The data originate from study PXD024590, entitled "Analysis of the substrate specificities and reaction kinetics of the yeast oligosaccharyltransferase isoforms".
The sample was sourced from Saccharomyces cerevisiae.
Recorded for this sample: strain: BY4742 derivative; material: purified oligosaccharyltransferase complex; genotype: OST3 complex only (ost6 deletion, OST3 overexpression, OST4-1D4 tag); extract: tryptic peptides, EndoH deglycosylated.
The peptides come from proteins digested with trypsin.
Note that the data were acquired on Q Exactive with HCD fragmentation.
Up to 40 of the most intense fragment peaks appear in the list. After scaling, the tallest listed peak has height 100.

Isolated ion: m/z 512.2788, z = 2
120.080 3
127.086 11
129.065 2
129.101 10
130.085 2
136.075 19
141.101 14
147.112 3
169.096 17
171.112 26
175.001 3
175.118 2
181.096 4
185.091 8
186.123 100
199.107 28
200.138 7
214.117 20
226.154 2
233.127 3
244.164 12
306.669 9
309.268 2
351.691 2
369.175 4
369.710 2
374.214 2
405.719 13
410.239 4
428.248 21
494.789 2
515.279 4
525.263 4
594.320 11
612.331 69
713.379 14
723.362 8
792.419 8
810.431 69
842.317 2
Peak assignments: 147.112 = y1 +K; 244.164 = y2 +P; 428.248 = y4 +PS; 515.279 = y5 +S; 612.331 = y6 +P; 306.669 = y6^2+; 713.379 = y7 +T; 810.431 = y8 +P; 405.719 = y8^2+; 214.117 = b2 +NV; 129.101 = y1-H2O; 130.085 = y1-NH3; 226.154 = y2-H2O; 410.239 = y4-H2O; 594.320 = y6-H2O; 792.419 = y8-H2O; 186.123 = a2; 171.112 = int PT-CO; 181.096 = int PT-H2O; 185.091 = int PS; 199.107 = int PT; 369.175 = int PSPS
Best hit: NVPTPSPSPK 0.99
Mods: none
Calculated mass: 1022.5397 Da
Precursor mass error: +3.3 ppm
Bonds covered: 7 of 9
Protein: Fatty acid elongase 2 (ELO2, P25358)
Species: Saccharomyces cerevisiae
Precursor neutral mass: 1022.543 Da
Order not shown by the fragments: N1-V2, P7-S8